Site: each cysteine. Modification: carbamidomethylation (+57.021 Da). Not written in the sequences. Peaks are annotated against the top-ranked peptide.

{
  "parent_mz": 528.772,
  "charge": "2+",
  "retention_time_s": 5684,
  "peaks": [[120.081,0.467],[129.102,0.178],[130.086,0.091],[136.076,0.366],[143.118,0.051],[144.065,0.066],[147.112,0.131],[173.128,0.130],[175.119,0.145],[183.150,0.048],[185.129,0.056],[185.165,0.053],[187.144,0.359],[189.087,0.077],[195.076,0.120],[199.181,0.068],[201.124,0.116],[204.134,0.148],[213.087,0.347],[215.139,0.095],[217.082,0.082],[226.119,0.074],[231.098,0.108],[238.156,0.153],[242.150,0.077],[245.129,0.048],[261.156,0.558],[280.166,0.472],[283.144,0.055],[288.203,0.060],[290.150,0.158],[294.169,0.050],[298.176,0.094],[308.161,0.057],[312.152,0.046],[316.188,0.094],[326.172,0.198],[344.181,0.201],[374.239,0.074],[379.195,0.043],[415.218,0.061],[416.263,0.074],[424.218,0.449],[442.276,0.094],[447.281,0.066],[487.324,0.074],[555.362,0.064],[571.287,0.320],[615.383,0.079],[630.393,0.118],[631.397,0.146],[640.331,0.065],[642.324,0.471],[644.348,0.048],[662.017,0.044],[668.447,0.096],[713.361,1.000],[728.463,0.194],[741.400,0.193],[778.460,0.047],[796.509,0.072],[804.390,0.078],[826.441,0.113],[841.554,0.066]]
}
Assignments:
mz,ion
147.112,y1
204.134,y2
261.156,y3
424.218,y4
571.287,y5
642.324,y6
713.361,y7
826.441,y8
231.098,b2
344.181,b3
415.218,b4
129.102,y1-H2O
130.086,y1-NH3
213.087,b2-H2O
326.172,b3-H2O
316.188,a3
185.129,internal IA
187.144,internal TI-CO
215.139,internal TI
290.150,internal AAF
120.081,imm F
136.076,imm Y
Ranked matches:
1. (+42.01)-STIAAFYGGK - almost certain
PTMs: acetylation on the N-terminus
Chemical formula: C49H73N11O15
Calculated monoisotopic mass: 1055.5288 Da
Share of listed intensity explained: 61%
Bonds covered: 8 of 9
Taxon: Homo sapiens
Precursor neutral mass: 1055.529 Da
Residues whose order the peaks leave open: S1-T2

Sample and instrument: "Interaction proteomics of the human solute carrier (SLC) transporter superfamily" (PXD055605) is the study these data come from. Species of origin: Homo sapiens. Recorded for this sample: strain: HEK 293 Jump In T-REx; material: cells; genotype: overexpression of strep-HA-tagged SLC15A3; treatment: doxycycline induction; dose: 1 µg/mL doxycycline; time: 24 h induction; medium: high-glucose DMEM with 10% FBS; extract: StrepTactin affinity purification. The digestion used trypsin. The peptide ions were fragmented by HCD; the mass spectrometer was Q Exactive.